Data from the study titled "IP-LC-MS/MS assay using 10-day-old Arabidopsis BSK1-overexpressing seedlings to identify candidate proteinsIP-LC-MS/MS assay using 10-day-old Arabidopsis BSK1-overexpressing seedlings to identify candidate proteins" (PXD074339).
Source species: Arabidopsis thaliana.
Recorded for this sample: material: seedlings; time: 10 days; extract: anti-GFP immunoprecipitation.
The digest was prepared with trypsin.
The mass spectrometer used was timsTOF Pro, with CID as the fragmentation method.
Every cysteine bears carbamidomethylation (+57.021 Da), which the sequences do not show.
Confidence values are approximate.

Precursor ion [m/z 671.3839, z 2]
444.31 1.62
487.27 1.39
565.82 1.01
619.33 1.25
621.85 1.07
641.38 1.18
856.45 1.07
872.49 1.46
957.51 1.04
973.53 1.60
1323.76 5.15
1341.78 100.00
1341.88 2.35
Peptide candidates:
1) VGVLTGNAGEIRR, 90%
Mods: none
Elemental formula: C56H100N20O18
Monoisotopic mass: 1340.7524 Da
Explained intensity: 90%
Backbone bonds with an ion: 5 of 12
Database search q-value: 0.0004
Species: Arabidopsis thaliana
Precursor neutral mass: 1340.753 Da
Peaks accounted for:
444.31	y3+
487.27	y9++
621.85	y12++
641.38	b7+
872.49	y8+
973.53	y9+
1341.78	prec+